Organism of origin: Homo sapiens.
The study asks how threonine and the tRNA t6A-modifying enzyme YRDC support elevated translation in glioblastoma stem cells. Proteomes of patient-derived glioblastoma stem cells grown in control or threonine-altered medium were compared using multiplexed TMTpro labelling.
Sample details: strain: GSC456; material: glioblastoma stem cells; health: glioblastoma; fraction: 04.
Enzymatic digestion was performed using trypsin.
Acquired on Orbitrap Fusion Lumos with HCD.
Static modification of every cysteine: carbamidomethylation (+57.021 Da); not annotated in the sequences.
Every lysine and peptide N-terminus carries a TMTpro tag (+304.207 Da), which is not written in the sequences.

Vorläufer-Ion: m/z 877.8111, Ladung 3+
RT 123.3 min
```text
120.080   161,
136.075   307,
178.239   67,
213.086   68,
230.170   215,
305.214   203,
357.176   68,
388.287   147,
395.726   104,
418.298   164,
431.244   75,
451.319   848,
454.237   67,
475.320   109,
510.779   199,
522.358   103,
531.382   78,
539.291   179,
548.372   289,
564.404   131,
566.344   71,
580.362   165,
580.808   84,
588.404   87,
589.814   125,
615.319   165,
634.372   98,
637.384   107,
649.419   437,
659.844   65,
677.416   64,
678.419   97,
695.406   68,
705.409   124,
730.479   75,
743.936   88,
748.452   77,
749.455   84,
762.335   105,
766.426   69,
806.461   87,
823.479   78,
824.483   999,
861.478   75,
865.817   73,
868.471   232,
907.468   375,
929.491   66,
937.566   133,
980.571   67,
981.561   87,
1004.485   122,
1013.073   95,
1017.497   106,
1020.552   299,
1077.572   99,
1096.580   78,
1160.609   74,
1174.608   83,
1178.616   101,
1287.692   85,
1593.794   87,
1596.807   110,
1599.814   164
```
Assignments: imm F at 120.080 | intact tag at 305.214 | y_1 at 451.319 | b_2 at 475.320 | y_2 at 580.362 | y_4 at 824.483 | b_6 at 907.468 | y_5 at 937.566 | b_7 at 1020.552 | b_8 at 1077.572 | b_9-H2O at 1160.609 | b_9 at 1178.616
Top candidate: GLDTTDIGTCAITAIPFEK (98%)
Molecular formula: C104[13C]14H193N23[15N]4O37S; Monoisotopic mass: 2630.4123 Da; Mass error: -0.3 ppm; Matched intensity: 37%; Backbone bonds with an ion: 9 of 18; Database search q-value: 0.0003; Species: Homo sapiens; Measured neutral mass: 2630.411 Da; Order taken from the database: G1-L2, D3-D6, C10-A14, P16-F17